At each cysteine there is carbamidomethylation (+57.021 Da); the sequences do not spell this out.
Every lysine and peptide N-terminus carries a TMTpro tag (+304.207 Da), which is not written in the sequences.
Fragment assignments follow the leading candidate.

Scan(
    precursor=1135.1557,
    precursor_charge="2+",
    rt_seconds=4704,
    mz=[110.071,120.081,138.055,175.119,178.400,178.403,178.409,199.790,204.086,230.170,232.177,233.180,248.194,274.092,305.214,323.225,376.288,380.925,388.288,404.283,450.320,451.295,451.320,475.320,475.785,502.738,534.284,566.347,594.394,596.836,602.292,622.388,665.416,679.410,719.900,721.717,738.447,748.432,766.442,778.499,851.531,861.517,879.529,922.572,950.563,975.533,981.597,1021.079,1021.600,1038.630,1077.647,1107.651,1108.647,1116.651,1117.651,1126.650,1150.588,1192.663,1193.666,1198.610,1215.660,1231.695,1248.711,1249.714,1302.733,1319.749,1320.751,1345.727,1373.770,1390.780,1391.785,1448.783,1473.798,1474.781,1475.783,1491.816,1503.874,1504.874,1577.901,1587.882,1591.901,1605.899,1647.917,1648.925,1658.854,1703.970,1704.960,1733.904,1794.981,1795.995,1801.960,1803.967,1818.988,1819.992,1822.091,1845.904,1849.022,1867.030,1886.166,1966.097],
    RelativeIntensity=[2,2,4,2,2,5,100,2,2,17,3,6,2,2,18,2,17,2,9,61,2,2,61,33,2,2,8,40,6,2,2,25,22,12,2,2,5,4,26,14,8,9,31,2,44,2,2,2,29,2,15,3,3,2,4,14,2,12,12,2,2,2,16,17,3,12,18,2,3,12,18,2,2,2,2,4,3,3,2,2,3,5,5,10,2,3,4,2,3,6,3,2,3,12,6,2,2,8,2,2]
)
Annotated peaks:
404.283 → b(1)
451.320 → y(1)
950.563 → b(7)
566.347 → y(2)
475.320 → b(2)
879.529 → b(6)
1021.600 → b(8)
766.442 → b(5)
622.388 → b(3)
665.416 → y(3)
305.214 → whole tag
1320.751 → y(10) M+1
376.288 → a(1)
1249.714 → y(9) M+1
1248.711 → y(9)
1077.647 → y(7)
1126.650 → prec-NH3 2+
778.499 → y(4)
1319.749 → y(10)
679.410 → b(4)
1193.666 → b(10) M+1
1192.663 → b(10)
861.517 → b(6)-H2O
851.531 → a(6)
594.394 → a(3)
1795.995 → y(15) M+1
1647.917 → y(14)
738.447 → a(5)
1704.960 → b(15) M+1
1491.816 → b(13)
748.432 → b(5)-H2O
1504.874 → y(12) M+1
1818.988 → b(16)
1302.733 → y(10)-NH3
1801.960 → b(16)-NH3
1794.981 → y(15)
1703.970 → b(15)
1503.874 → y(12)
1373.770 → y(11)-NH3
1587.882 → b(14)-NH3
1231.695 → y(9)-NH3
120.081 → imm(F)
922.572 → a(7)
1475.783 → b(13)-NH3 M+1
1473.798 → b(13)-H2O
1116.651 → y(8)-H2O
1474.781 → b(13)-NH3
Candidate peptides: {"VAFGSLAANGPTTLVDK": "99%"}
PTMs: only the fixed ones; Theoretical neutral mass: 2268.2975 Da; Error: -0.3 ppm; Intensity explained: 68%; Bond coverage: 13 of 16; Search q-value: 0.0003; Protein: Nuclear pore complex protein Nup50 (NUP50, Q9UKX7); Residues the ladder does not order: N9-G10, P11-T13

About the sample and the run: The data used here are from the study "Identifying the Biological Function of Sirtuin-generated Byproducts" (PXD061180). Species sampled: Homo sapiens. Conditions of this sample: strain: HCT116; material: cell lysate; extract: soluble fraction after 48-58 °C heat gradient; multiplexed treatments: water control, O-acetyl-ADP-ribose, ADP-ribose, nicotinamide, NAD, AMP (1 mM each). The digestion used trypsin. Which instrument and fragmentation? Orbitrap Fusion Lumos and HCD.